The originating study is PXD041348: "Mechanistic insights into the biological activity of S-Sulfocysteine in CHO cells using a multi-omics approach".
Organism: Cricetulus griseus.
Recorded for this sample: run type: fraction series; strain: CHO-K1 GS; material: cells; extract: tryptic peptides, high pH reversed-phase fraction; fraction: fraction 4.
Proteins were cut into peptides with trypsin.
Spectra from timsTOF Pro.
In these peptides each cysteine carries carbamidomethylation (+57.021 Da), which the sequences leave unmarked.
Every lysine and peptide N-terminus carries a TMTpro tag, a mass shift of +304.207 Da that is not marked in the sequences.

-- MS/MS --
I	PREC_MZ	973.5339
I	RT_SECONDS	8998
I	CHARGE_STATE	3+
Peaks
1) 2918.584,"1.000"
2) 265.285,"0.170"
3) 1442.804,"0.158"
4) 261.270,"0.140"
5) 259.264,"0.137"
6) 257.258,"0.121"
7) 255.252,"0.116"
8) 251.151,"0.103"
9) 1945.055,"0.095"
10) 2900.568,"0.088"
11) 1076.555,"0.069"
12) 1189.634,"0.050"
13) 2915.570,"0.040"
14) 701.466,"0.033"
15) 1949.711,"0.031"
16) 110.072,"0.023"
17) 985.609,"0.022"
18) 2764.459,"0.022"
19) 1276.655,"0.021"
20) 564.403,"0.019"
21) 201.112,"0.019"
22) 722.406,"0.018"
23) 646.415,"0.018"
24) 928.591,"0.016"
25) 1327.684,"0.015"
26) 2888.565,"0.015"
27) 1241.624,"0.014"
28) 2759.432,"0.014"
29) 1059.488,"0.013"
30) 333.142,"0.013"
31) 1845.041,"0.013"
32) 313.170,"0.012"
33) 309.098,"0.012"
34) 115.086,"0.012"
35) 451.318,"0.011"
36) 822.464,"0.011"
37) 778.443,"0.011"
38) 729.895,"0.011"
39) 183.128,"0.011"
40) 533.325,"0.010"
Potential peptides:
1) LDLSNNDISSLPCSLGNLHLK (0.99)
Calculated mass: 2917.5828 Da; Error: -1.0 ppm; Bond coverage: 12 of 20; Residues the ladder does not order: L1-D2, S4-D7, P12-L15, N17-L18
Peak annotations:
451.318	y1
564.403	y2
701.466	y3
928.591	y5
985.609	y6
1442.804	y10
778.443	y11^2
533.325	b2
646.415	b3
1076.555	b7
1189.634	b8
1276.655	b9
2918.584	prec
110.072	immonium H